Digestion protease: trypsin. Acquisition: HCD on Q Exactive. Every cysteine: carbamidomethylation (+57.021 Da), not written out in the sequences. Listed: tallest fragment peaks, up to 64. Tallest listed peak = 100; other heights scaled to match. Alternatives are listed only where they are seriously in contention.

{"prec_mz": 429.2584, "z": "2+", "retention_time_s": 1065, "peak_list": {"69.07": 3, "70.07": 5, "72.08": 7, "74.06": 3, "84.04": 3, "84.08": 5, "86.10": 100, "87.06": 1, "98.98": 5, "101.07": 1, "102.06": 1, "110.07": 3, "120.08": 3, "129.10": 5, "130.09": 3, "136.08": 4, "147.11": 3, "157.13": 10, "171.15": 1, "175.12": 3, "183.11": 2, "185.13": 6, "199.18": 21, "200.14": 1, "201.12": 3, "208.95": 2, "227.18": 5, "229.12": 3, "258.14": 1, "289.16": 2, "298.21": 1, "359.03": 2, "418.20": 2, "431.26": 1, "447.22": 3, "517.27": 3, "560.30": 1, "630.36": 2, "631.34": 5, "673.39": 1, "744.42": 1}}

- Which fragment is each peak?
  y1 +K at 147.11 | y4 +GNE at 447.22 | y5 +I at 560.30 | y6 +A at 631.34 | y7 +I at 744.42 | b2 +II at 227.18 | b3 +A at 298.21 | y1-H2O at 129.10 | y1-NH3 at 130.09 | y2-H2O at 258.14 | a2 at 199.18 | int. IA-CO at 157.13 | int. IA at 185.13 | imm(E-H2O) at 84.04 | imm(K-NH3) at 84.08 | imm(L/I) at 86.10 | imm(N) at 87.06 | imm(E) at 102.06

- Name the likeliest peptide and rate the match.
  IIAIGNEK - 99%

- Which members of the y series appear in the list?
  y1, y4, y5, y6 and y7.

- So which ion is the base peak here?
  mz=86.10; ion=imm(L/I); description=the immonium ion of leucine or isoleucine